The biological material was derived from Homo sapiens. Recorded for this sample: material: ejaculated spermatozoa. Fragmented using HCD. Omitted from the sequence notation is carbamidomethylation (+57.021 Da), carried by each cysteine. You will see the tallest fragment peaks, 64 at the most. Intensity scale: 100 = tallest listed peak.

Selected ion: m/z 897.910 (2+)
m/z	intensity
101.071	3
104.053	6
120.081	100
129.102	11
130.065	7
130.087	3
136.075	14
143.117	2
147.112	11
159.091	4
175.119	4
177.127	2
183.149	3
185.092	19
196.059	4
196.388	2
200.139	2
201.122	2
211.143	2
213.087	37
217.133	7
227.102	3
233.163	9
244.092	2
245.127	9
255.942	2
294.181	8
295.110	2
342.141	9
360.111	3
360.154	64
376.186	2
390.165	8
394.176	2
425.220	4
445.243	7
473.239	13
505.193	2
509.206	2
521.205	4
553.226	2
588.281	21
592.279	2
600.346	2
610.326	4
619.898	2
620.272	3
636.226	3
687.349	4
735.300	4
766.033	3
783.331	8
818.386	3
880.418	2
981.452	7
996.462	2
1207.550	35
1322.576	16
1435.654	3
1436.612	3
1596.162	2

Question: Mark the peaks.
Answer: 147.11 (y1 +K), 294.18 (y2 +F), 425.22 (y3 +M), 588.28 (y4 +Y), 687.35 (y5 +V), 818.39 (y6 +M), 981.45 (y7 +Y), 1322.58 (y10 +DPE), 1435.65 (y11 +I), 213.09 (b2 +DP), 360.15 (b3 +F), 473.24 (b4 +I), 129.10 (y1-H2O), 130.09 (y1-NH3), 342.14 (b3-H2O), 185.09 (a2), 445.24 (a4), 217.13 (int(PF-CO)), 227.10 (int(PE)), 245.13 (int(PF)), 295.11 (int(YM)), 376.19 (int(FID)), 390.17 (int(PEY)), 394.18 (int(YMV)), 505.19 (int(DPEY)), 521.21 (int(PEYM)), 620.27 (int(PEYMV)), 783.33 (int(PEYMVY)), 104.05 (M immonium), 120.08 (F immonium), 136.08 (Y immonium)

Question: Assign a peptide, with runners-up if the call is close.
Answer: DPFIDPEYMVYMFK
Match confidence: 0.99
Lower-ranked matches: none found

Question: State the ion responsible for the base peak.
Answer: The peak at m/z 120.081 is the ion F immonium, which here means the immonium ion of phenylalanine.

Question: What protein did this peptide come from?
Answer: Glyceraldehyde-3-phosphate dehydrogenase, testis-specific (GAPDHS, O14556), residues 106 to 119.

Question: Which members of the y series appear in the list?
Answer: y1, y2, y3, y4, y5, y6, y7, y10 and y11.

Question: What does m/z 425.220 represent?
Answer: The peak at m/z 425.220 belongs to y3, i.e. the last 3 residues (MFK), charge 1+.